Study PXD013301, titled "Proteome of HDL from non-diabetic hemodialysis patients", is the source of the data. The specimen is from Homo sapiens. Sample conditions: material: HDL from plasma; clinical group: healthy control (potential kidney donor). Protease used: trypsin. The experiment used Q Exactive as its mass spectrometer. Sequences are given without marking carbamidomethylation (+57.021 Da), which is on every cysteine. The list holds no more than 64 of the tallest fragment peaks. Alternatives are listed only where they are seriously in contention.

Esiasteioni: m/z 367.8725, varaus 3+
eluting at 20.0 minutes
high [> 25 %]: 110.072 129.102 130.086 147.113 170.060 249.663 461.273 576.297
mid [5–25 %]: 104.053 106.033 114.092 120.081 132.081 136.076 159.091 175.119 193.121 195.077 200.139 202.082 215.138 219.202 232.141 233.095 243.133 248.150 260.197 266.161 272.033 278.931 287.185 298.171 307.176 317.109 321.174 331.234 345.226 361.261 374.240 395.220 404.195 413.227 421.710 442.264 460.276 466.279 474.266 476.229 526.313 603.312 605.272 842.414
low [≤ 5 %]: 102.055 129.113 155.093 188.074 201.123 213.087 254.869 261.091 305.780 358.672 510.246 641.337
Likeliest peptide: HKFLDSNIK
Confidence: 99%
Mods: none | Precursor mass error: -2.0 ppm | Matched intensity: 48% | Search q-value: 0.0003 | Neutral mass: 1100.596 Da | Stretches of unproven order: H1-K2
Annotated peaks: 147.113 [y(1)] | 260.197 [y(2)] | 374.240 [y(3)] | 461.273 [y(4)] | 576.297 [y(5)] | 266.161 [b(2)] | 413.227 [b(3)] | 526.313 [b(4)] | 641.337 [b(5)] | 321.174 [b(5)(2+)] | 842.414 [b(7)] | 421.710 [b(7)(2+)] | 129.102 [y(1)-18] | 130.086 [y(1)-17] | 474.266 [y(8)-17(2+)] | 248.150 [b(2)-18] | 395.220 [b(3)-18] | 317.109 [int DSN] | 110.072 [imm H] | 120.081 [imm F]